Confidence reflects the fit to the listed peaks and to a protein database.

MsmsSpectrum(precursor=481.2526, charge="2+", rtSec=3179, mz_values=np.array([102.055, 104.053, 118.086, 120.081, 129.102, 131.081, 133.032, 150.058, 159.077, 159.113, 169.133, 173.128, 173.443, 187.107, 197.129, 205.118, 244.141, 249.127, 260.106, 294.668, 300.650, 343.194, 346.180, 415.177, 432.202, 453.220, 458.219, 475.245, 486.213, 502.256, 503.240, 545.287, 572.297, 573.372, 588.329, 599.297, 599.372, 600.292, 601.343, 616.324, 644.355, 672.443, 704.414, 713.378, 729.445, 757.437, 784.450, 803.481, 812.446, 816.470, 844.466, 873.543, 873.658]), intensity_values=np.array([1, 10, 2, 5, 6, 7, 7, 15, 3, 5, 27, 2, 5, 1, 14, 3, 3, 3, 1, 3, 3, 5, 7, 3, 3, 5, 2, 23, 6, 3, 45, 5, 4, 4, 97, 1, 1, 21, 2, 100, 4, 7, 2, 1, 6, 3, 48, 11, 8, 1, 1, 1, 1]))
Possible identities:
  SRMGAIPVM - very strong
Modifications: none
Molecular formula: C40H72N12O11S2
Theoretical neutral mass: 960.4885 Da
Precursor mass error: +2.2 ppm
Share of listed intensity explained: 67%
Protein match: Coxsackievirus and adenovirus receptor (CXADR, P78310)
Protein's organism: Homo sapiens
Precursor neutral mass: 960.491 Da
Annotation:
m/z 150.058: y1 +M
m/z 249.127: y2 +V
m/z 346.180: y3 +P
m/z 244.141: b2 +SR
m/z 432.202: b4 +MG
m/z 503.240: b5 +A
m/z 616.324: b6 +I
m/z 713.378: b7 +P
m/z 812.446: b8 +V
m/z 415.177: b4-NH3
m/z 486.213: b5-NH3
m/z 599.297: b6-NH3
m/z 475.245: a5
m/z 588.329: a6
m/z 784.450: a8
m/z 260.106: internal MGA
m/z 104.053: Imm-M

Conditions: Source species: Homo sapiens. Undigested sample; no protease applied. The experiment used Orbitrap Fusion as its mass spectrometer.